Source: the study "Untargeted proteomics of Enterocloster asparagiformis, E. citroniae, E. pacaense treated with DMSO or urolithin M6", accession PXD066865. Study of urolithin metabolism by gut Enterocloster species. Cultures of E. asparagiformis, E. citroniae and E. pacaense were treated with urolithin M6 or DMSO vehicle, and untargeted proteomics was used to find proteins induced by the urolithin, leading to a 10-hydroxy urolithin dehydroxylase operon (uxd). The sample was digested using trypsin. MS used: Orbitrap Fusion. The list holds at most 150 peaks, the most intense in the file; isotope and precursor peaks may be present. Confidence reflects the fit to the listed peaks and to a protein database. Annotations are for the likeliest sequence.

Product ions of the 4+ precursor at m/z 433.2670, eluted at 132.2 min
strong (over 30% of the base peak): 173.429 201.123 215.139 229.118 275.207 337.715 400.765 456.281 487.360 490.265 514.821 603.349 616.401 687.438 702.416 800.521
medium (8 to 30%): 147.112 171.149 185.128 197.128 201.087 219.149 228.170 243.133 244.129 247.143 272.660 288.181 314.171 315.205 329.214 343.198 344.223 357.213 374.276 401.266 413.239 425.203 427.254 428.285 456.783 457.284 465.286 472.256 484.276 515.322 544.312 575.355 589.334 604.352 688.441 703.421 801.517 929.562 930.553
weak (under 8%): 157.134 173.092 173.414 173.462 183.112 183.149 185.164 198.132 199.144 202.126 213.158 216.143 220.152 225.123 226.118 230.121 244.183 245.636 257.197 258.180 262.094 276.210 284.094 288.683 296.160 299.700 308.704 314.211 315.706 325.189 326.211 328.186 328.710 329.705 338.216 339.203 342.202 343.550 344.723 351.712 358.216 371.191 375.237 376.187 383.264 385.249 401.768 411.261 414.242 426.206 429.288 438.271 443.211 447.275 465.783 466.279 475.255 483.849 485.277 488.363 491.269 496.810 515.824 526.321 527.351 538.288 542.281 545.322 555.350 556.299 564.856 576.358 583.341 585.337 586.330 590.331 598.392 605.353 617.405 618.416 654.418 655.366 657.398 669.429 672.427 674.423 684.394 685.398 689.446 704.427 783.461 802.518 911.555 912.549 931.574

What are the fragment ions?
y1: 147.112
y2: 275.207
y3: 374.276
y4: 487.360
y4^2: 244.183
y5: 616.401
y5^2: 308.704
y6: 687.438
y6^2: 344.223
y7: 800.521
y7^2: 400.765
y8: 929.562
y8^2: 465.286
y9^2: 514.821
y9^3: 343.550
b2: 247.143
b3: 375.237
b4: 490.265
b4^2: 245.636
b5: 603.349
b6: 702.416
b6^2: 351.712
y2-H2O: 257.197
y2-NH3: 258.180
y5-H2O: 598.392
y5-H2O^2: 299.700
y6-H2O: 669.429
y8-H2O: 911.555
y8-H2O^2: 456.281
y10-H2O^2: 555.350
b4-H2O: 472.256
b5-H2O: 585.337
b6-NH3^2: 343.198
b14-H2O^2: 783.461
a2: 219.149
a5: 575.355
a6: 674.423
internal-IA-CO: 157.134
internal-VV-CO: 171.149
internal-AE-CO: 173.092
internal-IA: 185.128
internal-IV-CO: 185.164
internal-VV: 199.144
internal-AE: 201.087
internal-DI-CO: 201.123
internal-IV: 213.158
internal-EI-CO: 215.139
internal-EI-H2O: 225.123
internal-VK: 228.170
internal-DI: 229.118
internal-EI: 243.133
internal-KD: 244.129
internal-EIA-H2O: 296.160
internal-EIA: 314.171
internal-DIV: 328.186
internal-VEI: 342.202
internal-KDI: 357.213
internal-VEIA: 413.239
internal-DIVV: 427.254
internal-EIAE: 443.211
internal-DI-CO iso1: 202.126
internal-EI-CO iso1: 216.143
a2 iso1: 220.152
internal-DI iso1: 230.121
y2 iso1: 276.210
y6^2 iso1: 344.723
internal-KDI iso1: 358.216
y7^2 iso1: 401.266
y7^2 iso2: 401.768
internal-VEIA iso1: 414.242
y8-H2O^2 iso1: 456.783
y8-H2O^2 iso2: 457.284
y4 iso1: 488.363
b4 iso1: 491.269
y9^2 iso1: 515.322
y9^2 iso2: 515.824
a5 iso1: 576.358
b5 iso1: 604.352
b5 iso2: 605.353
y5 iso1: 617.405
y6 iso1: 688.441
y6 iso2: 689.446
b6 iso1: 703.421
b6 iso2: 704.427

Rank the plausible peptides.
FVKDIVVEIAELVKK (near certain)

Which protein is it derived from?
Pyruvate, phosphate dikinase (ppdK, A0ABV1DDD0, Enterocloster hominis), residues 411 to 425.

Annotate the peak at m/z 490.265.
m/z 490.265 is assigned as b4, that is, the first 4 residues (FVKD), charge 1+.